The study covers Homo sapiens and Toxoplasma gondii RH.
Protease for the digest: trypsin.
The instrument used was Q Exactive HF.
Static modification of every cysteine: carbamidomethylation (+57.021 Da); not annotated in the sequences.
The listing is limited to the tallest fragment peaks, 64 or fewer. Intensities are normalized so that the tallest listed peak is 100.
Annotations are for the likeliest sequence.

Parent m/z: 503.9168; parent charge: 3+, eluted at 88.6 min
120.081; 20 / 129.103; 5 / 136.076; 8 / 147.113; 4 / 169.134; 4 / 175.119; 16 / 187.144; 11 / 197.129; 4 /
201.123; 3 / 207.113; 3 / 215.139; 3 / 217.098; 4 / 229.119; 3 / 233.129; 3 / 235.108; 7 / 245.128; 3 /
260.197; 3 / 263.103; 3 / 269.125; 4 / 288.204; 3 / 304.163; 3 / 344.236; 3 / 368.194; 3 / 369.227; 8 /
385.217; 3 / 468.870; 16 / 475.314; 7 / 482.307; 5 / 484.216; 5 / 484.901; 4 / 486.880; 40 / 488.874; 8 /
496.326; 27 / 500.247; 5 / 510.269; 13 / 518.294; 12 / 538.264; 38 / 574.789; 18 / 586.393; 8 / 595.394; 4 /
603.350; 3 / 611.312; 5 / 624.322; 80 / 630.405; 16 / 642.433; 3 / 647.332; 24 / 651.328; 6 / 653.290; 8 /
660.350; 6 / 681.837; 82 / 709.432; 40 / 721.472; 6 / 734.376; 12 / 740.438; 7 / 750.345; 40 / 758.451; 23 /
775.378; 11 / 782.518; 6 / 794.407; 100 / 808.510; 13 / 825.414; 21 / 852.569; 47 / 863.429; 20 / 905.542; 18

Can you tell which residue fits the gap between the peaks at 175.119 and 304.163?
Spacing 129.044 -> glutamate (E), residue mass 129.043.

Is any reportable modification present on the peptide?
The answer is no.

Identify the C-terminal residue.
Arginine (R)

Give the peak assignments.
y1 +R 175.119 | y2 +E 304.163 | y4 +AY 538.264 | y5 +D 653.290 | y6 +P 750.345 | y7 +L 863.429 | y8^2+ +R 510.269 | y9^2+ +E 574.789 | y10^2+ +V 624.322 | y11^2+ +D 681.837 | b2 +FD 263.103 | a2 235.108 | internal DVER 500.247 | immonium F 120.081 | immonium Y 136.076

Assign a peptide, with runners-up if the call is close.
FDVERLPDAYER (99%)

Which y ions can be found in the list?
y1, y2, y4, y5, y6, y7, y8, y9, y10 and y11.

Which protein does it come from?
Glucose-6-phosphate 1-dehydrogenase (TGVEG_278830, B6KRW3, Toxoplasma gondii), residues 784 to 795; number of other genes with the same peptide: 1.

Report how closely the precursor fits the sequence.
The error is +1.7 ppm, given a calculated m/z of 503.9159.

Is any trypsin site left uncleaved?
1, namely after R5.